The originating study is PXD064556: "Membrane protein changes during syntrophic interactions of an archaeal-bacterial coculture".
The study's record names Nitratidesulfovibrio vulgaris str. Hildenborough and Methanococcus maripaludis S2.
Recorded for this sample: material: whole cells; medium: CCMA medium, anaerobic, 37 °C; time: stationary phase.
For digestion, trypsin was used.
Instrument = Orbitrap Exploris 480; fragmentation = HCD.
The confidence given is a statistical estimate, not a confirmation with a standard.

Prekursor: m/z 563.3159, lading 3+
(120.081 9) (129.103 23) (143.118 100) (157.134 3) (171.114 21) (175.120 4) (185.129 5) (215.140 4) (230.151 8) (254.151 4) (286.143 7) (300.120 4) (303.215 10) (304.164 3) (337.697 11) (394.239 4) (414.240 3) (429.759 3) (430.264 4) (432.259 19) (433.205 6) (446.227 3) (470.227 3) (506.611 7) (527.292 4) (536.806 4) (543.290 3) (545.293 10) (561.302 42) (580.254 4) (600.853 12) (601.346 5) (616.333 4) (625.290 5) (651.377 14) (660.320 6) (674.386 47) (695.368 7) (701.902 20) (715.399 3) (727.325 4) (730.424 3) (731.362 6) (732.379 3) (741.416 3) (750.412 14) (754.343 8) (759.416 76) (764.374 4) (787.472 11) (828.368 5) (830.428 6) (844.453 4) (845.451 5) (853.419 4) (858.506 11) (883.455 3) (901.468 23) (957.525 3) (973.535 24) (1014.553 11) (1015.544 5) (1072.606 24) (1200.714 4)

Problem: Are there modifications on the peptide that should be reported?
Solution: The answer is no.

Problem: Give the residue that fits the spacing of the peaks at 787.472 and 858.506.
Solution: The two peaks differ by 71.034; this matches alanine (A), residue mass 71.037.

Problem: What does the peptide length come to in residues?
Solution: Peptide length = 15 residues.

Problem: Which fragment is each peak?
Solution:
303.215 → y(2)
432.259 → y(3)
561.302 → y(4)
674.386 → y(5)
337.697 → y(5)^2+
787.472 → y(6)
394.239 → y(6)^2+
858.506 → y(7)
429.759 → y(7)^2+
973.535 → y(8)
1072.606 → y(9)
536.806 → y(9)^2+
600.853 → y(10)^2+
651.377 → y(11)^2+
701.902 → y(12)^2+
759.416 → y(13)^2+
506.611 → y(13)^3+
171.114 → b(2)
286.143 → b(3)
616.333 → b(6)
715.399 → b(7)
830.428 → b(8)
901.468 → b(9)
1014.553 → b(10)
129.103 → y(1)-H2O
543.290 → y(4)-H2O
750.412 → y(13)-H2O^2+
470.227 → b(5)-H2O
883.455 → b(9)-H2O
143.118 → a(2)
157.134 → int. AL-CO
185.129 → int. AL
230.151 → int. TK
414.240 → int. KVDA
446.227 → int. DTTK
430.264 → y(7)^2+ iso1

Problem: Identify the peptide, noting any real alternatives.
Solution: GIDTTKVDALLEERK (confidence 0.99)